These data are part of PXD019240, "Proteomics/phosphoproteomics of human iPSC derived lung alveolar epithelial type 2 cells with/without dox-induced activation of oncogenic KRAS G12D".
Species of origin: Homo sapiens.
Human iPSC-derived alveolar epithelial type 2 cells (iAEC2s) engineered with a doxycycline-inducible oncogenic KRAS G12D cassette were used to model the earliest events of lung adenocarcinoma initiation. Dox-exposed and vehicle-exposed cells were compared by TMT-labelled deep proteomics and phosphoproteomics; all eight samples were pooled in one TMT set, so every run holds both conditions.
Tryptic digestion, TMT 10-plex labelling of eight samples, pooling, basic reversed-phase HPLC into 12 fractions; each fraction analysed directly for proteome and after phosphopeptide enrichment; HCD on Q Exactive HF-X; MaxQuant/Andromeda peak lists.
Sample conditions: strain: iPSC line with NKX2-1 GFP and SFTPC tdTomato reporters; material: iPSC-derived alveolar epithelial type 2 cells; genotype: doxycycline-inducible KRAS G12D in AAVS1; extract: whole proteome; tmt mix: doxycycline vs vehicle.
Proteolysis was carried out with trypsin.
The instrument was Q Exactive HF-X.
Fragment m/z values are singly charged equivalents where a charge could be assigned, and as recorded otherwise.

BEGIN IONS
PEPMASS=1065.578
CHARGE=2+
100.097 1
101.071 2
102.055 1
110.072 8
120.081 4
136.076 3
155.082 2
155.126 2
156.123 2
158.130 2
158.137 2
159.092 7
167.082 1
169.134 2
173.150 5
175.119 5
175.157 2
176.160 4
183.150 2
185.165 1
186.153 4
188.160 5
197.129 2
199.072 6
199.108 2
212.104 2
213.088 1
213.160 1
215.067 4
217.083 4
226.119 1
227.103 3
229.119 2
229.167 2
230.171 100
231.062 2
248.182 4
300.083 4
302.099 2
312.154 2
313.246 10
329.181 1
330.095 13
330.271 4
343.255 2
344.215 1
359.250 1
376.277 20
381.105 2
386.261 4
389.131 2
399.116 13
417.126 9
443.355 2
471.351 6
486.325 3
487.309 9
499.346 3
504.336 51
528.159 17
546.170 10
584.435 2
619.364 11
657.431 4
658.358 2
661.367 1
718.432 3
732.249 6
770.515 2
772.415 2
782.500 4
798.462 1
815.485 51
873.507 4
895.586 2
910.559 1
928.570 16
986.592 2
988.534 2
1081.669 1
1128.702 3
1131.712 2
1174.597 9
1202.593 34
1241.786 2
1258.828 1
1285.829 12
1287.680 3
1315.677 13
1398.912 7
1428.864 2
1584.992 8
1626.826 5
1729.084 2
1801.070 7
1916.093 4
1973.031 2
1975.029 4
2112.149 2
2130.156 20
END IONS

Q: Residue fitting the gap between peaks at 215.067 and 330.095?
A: Subtraction gives 115.028, which matches the residue mass of aspartate (D) (115.027).

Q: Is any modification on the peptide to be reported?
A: Yes. To be listed: acetylation on the N-terminus, a TMT 6/10/11-plex tag on K8 and a TMT 6/10/11-plex tag on K14.

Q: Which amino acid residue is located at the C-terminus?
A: K = lysine.

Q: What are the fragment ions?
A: y1 (376.28), y2 (504.34), y3 (619.36), y4 (718.43), y5 (815.49), y6 (928.57), y7 (1285.83), y8 (1398.91), y9 (1584.99), y11 (1801.07), y12 (1916.09), b2 (215.07), b3 (330.10), b4 (417.13), b5 (546.17), b6 (732.25), b8 (1202.59), b9 (1315.68), b12 (1626.83), y1-NH3 (359.25), y2-H2O (486.33), y2-NH3 (487.31), y5-NH3 (798.46), y6-H2O (910.56), b4-H2O (399.12), b5-H2O (528.16), a3 (302.10), a4 (389.13), a8 (1174.60), a9 (1287.68), prec (2130.16), int(PV-CO) (169.13), int(PV) (197.13), int(SE-H2O) (199.07), int(SE) (217.08), int(DD) (231.06), int(PVD) (312.15), int(LK[TMT6plex]-CO) (443.36), int(LK[TMT6plex]) (471.35), int(LK[TMT6plex]L) (584.44), int(WLK[TMT6plex]) (657.43), int(WLK[TMT6plex]L) (770.52), imm Q (101.07), imm E (102.06), imm W (159.09), intact tag (230.17)

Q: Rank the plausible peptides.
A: [Acetyl]-GDDSEWLK[TMT6plex]LPVDQK[TMT6plex] (0.99)

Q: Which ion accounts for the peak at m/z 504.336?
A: m/z 504.336 is labelled y2, which refers to the last 2 residues (QK), charge 1+.

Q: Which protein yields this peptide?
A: Cytoskeleton-associated protein 5 (CKAP5, Q14008), residues 2 to 15.

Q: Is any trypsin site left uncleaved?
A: Count: 1. Location: after K8.

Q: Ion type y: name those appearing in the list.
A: y1, y2, y3, y4, y5, y6, y7, y8, y9, y11 and y12.